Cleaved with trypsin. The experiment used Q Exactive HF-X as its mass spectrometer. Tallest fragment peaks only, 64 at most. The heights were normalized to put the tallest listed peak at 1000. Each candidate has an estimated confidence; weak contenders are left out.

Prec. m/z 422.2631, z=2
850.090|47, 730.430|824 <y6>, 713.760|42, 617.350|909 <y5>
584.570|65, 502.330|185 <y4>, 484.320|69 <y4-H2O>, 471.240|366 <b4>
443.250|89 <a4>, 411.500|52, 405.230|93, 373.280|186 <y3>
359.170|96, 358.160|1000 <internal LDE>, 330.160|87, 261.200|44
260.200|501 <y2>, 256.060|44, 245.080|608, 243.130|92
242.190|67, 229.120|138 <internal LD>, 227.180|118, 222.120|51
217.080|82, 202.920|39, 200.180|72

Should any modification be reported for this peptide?
No modifications to list.

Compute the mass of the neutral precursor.
Result 842.512 Da; calc: (m/z − 1.00728) × 2.

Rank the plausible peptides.
  ILDELLK (confidence 0.99)

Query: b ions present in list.
b4.